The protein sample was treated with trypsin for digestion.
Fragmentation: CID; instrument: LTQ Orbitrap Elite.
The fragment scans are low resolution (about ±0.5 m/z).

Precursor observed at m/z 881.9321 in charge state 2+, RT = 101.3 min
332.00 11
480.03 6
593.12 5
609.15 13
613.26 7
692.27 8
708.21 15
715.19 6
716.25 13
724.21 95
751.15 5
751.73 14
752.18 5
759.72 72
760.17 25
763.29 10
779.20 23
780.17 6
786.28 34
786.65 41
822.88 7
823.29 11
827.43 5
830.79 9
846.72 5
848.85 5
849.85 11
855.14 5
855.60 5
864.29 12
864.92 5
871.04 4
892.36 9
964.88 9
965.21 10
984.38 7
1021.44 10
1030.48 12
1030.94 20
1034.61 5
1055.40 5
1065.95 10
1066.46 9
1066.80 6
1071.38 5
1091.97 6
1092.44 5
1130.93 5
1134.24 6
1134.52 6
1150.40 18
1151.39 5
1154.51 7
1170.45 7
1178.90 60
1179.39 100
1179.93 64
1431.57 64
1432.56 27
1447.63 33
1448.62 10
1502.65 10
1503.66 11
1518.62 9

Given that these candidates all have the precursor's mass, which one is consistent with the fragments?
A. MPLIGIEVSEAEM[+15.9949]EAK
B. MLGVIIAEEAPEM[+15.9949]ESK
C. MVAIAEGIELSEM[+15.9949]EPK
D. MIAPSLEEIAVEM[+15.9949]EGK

MIAPSLEEIAVEM[+15.9949]EGK, choice D.

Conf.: probable, 95%
What each peak is:
480.03	y4+
609.15	y5+
613.26	b6+
708.21	y6+
724.21	y13++ or b7-H2O+
759.72	y14++
779.20	y7+
780.17	y7+ M+1
892.36	y8+
984.38	b9+
1021.44	y9+
1055.40	b10+
1150.40	y10+
1151.39	y10+ M+1
1154.51	b11+
1447.63	y13+
1448.62	y13+ M+1
1518.62	y14+